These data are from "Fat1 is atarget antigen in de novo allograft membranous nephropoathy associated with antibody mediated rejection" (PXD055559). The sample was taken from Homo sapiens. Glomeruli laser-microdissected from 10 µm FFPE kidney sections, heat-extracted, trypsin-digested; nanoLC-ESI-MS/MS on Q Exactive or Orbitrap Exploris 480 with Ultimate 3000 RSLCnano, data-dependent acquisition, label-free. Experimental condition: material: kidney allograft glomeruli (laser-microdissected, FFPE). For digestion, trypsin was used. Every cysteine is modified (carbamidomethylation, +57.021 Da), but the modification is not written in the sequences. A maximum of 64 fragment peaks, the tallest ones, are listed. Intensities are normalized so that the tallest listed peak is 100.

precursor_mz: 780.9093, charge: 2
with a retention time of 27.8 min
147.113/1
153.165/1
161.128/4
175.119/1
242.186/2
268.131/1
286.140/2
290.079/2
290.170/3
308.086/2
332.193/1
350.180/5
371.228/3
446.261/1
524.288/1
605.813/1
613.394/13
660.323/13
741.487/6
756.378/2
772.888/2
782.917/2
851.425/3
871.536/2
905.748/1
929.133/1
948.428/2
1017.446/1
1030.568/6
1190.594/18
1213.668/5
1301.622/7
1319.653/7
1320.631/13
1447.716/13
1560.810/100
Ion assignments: 147.113 y1, 290.170 y2, 613.394 y5, 741.487 y6, 1030.568 y8, 1190.594 y9, 1319.653 y10, 660.323 y10++, 1447.716 y11, 242.186 b2, 371.228 b3, 948.428 b7, 1301.622 y10-H2O, 1560.810 p
Best candidate: LKECCEKPLLE[Methyl]K
Probability correct: 0.60
Other possibilities: LKECCEKPLLEK[Methyl] [0.25]
Organism: Homo sapiens